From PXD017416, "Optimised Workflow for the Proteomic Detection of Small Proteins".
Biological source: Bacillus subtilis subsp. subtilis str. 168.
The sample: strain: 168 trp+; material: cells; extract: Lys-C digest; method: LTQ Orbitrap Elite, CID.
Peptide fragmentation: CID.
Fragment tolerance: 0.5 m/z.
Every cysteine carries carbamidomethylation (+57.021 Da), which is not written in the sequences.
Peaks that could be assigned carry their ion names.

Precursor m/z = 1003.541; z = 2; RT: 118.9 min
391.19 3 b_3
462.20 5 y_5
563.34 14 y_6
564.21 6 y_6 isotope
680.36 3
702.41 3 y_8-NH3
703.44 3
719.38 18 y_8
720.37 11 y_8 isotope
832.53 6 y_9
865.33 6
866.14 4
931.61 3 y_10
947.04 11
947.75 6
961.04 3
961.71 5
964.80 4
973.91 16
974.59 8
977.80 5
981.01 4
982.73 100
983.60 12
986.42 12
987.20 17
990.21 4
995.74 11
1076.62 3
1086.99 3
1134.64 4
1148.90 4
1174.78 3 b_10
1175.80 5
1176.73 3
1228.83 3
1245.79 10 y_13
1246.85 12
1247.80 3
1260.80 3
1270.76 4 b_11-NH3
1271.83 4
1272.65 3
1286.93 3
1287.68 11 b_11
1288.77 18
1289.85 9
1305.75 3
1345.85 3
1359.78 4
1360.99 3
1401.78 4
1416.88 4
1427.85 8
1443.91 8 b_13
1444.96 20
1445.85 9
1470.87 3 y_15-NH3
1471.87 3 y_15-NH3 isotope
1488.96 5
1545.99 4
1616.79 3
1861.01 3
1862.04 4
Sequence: (carb)-AYLQELGTRVIGVTGSNGK (leaning)
Neutral mass: 2005.067 Da